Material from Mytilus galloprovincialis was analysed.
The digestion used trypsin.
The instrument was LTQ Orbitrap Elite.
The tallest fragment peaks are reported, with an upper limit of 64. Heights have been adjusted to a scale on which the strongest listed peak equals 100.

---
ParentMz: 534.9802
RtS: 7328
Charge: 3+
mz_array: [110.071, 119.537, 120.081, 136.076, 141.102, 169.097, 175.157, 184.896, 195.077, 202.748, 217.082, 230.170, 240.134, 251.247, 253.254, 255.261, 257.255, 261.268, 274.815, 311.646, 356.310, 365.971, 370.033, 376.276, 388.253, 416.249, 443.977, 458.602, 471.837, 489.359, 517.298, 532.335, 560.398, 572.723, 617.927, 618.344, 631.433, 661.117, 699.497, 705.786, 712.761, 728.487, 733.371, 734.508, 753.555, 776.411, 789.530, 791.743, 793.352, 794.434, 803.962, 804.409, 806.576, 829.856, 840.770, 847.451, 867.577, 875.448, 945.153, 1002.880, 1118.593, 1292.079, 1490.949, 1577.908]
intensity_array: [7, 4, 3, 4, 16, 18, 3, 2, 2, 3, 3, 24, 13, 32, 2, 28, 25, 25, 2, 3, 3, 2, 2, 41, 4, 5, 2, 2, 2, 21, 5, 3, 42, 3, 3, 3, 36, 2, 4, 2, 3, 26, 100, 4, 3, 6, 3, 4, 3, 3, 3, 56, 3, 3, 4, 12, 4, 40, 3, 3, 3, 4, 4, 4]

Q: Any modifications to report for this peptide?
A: Yes. What should be reported: a TMT 6/10/11-plex tag on the N-terminus and a TMT 6/10/11-plex tag on K11.

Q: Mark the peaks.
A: 376.276 -> y1; 489.359 -> y2; 560.398 -> y3; 631.433 -> y4; 728.487 -> y5; 416.249 -> b1; 517.298 -> b2; 618.344 -> b3; 733.371 -> b4; 804.409 -> b5; 875.448 -> b6; 388.253 -> a1; 776.411 -> a5; 847.451 -> a6; 141.102 -> AP-CO internal; 169.097 -> AP internal; 217.082 -> TD internal; 240.134 -> AAP internal; 230.170 -> cleaved tag

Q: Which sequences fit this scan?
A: [TMT6plex]-WTTDAAPAAIK[TMT6plex] (confidence 99%)

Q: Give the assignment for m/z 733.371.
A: The peak at m/z 733.371 comes from b4, that is, the first 4 residues (WTTD), charge 1+.

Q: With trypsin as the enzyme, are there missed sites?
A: Missed cleavages: none.

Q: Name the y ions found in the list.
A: y1, y2, y3, y4 and y5.